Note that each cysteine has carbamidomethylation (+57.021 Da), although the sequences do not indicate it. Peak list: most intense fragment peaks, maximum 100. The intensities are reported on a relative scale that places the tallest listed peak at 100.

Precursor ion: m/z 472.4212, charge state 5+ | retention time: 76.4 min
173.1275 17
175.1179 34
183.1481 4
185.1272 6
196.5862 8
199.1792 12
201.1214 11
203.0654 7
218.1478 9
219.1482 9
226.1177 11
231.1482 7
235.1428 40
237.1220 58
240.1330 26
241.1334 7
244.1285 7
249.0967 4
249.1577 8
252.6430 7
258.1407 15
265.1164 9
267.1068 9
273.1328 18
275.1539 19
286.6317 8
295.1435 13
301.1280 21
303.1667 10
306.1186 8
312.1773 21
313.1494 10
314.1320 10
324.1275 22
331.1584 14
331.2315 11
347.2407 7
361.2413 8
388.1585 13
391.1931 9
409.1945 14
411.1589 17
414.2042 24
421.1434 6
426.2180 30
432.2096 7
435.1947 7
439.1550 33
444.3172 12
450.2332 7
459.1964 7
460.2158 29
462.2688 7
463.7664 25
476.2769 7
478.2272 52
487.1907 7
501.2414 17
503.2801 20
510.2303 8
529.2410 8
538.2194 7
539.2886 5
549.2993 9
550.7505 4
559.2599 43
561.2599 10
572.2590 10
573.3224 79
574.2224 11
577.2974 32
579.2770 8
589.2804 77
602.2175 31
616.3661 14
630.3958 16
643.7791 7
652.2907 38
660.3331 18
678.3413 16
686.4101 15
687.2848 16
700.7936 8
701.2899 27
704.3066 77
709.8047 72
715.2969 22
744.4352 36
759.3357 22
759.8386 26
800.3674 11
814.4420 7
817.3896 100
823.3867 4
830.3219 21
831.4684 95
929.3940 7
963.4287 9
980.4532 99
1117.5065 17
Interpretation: SDKFVTYVN(deam)GEHYIDYNHR
Confidence: 99%
Competing matches: none
Modified residues: deamidation on N9 | Calculated monoisotopic mass: 2357.0713 Da | Error: -0.7 ppm | Explained intensity: 62% | Cleavages seen: 16 of 18 | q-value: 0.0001 | Order taken from the database: S1-D2, G10-E11
Fragment annotation: 173.1275 (internal-VT-CO) | 175.1179 (y1) | 201.1214 (internal-VT) | 203.0654 (b2) | 237.1220 (internal-TY-CO) | 244.1285 (internal-DK) | 249.0967 (internal-EH-H2O) | 265.1164 (internal-TY) | 267.1068 (internal-EH) | 273.1328 (y6(3+)) | 286.6317 (y4-NH3(2+)) | 295.1435 (y4(2+)) | 301.1280 (internal-HY) | 303.1667 (a3) | 306.1186 (internal-GEH-H2O) | 312.1773 (y2) | 313.1494 (b3-H2O) | 314.1320 (b3-NH3) | 324.1275 (internal-GEH) | 331.1584 (b3) | 391.1931 (internal-DKF) | 409.1945 (y6(2+)) | 426.2180 (y3) | 435.1947 (y10(3+)) | 439.1550 (internal-N(deam)GEH) | 450.2332 (a4) | 460.2158 (b12(3+)) | 478.2272 (b4) | 487.1907 (internal-GEHY) | 529.2410 (internal-HYID) | 549.2993 (a5) | 550.7505 (y8-NH3(2+)) | 559.2599 (y8(2+)) | 572.2590 (y4-NH3) | 577.2974 (b5) | 589.2804 (y4) | 643.7791 (y10-NH3(2+)) | 652.2907 (y10(2+)) | 660.3331 (b6-H2O) | 678.3413 (b6) | 687.2848 (y5-NH3) | 700.7936 (y11-H2O(2+)) | 701.2899 (y11-NH3(2+)) | 704.3066 (y5) | 709.8047 (y11(2+)) | 759.3357 (y12(2+)) | 759.8386 (y12(2+) M+1) | 800.3674 (y6-NH3) | 817.3896 (y6) | 823.3867 (b7-H2O) | 963.4287 (y7-NH3) | 980.4532 (y7) | 1117.5065 (y8)

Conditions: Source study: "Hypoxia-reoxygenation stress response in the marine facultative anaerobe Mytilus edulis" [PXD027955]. The sample derives from Mytilus edulis. Sample details: material: digestive gland mitochondria; extract: phosphoprotein enrichment; treatment: normoxic control. The digestion used trypsin. For these measurements the instrument was Q Exactive.